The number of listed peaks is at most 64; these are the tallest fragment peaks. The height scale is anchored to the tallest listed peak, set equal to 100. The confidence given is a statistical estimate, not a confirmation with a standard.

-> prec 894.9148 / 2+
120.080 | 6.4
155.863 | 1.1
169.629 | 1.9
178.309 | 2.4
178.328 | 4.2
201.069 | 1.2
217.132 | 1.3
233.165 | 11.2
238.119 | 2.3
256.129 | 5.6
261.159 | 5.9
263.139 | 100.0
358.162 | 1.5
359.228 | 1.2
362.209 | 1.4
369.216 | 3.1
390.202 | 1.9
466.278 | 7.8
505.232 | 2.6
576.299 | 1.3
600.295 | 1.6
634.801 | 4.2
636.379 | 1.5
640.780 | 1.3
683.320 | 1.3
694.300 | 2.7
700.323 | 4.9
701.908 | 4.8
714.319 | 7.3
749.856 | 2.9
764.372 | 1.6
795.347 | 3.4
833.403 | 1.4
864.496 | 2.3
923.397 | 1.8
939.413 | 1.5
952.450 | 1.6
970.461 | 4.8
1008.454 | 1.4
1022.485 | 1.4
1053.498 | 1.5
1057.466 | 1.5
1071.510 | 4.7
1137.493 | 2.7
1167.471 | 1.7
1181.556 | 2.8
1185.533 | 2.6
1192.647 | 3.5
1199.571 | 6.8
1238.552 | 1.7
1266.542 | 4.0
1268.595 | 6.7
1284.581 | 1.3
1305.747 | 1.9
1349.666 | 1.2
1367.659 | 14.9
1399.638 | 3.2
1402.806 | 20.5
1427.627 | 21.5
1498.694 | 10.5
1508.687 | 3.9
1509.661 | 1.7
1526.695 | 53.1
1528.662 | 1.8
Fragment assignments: immonium F (120.080), a2 (233.165), b2 (261.159), y2 (263.139), internal LED (358.162), y3 (362.209), b3 (390.202), b4 (505.232), b10++ (600.295), y11++ (700.323), b11++ (714.319), b7 (833.403), y7-NH3 (939.413), b8-H2O (952.450), b8 (970.461), b9-H2O (1053.498), y8 (1057.466), b9 (1071.510), b10-H2O (1181.556), y9 (1185.533), b10 (1199.571), y11 (1399.638), b11 (1427.627), a12 (1498.694), b12-H2O (1508.687), b12-NH3 (1509.661), b12 (1526.695), y12 (1528.662)
Top candidate: FLEDVQTHTQC[Nethylmaleimide]VPF [0.99]
Chemical formula: C81H117N19O25S
Error: -2.1 ppm
Share of listed intensity explained: 68%
Cleavages seen: 11 of 13
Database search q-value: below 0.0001
Observed mass: 1787.815 Da
Cleavage: one end was not made by the enzyme
Order taken from the database: F1-L2, P13-F14

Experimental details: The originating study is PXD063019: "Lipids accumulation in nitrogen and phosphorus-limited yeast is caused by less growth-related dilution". Species listed for the study: Yarrowia lipolytica and Rhodotorula toruloides. Recorded for this sample: strain: IFO0880; material: cells; method: label-free data-dependent acquisition, Orbitrap Fusion Lumos. Peptides were generated by digestion with trypsin. For these spectra the fragmentation method was HCD.